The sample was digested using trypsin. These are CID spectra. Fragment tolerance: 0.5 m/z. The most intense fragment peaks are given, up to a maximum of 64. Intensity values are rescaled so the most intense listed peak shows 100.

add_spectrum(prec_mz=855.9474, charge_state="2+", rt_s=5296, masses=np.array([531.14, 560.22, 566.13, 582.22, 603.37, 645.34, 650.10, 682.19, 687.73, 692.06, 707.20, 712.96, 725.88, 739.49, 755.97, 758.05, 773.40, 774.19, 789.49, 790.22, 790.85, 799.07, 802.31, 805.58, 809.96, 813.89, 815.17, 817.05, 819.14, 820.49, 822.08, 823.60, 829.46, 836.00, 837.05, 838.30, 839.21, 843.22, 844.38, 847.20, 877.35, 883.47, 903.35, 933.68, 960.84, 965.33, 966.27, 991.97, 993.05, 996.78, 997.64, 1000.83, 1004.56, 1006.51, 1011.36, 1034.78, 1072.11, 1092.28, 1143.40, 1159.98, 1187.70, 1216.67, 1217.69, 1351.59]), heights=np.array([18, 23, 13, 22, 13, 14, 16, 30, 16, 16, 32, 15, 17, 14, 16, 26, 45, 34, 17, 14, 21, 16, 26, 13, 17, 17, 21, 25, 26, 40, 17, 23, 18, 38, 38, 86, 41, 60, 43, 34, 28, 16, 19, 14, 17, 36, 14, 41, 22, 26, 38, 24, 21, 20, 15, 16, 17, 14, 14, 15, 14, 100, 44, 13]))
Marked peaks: {"y5": 560.22, "y6 +F": 707.20, "y7 +I": 820.49, "y8 +G": 877.35, "y9 +E": 1006.51, "y11 +PI": 1216.67, "b9": 1004.56, "b12 +FSI": 1351.59, "parent-H2O 2+": 847.20, "y11 iso1": 1217.69}
Sequence: SFLM[+15.9949]PIEGIFSIQGR
Confidence: 99%
Modifications: oxidation on M4
Chemical formula: C78H123N19O22S
Explained intensity: 22%
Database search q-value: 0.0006
Order not fixed by the main ion series: S1-M4, P5-I6, S11-I12, Q13-R15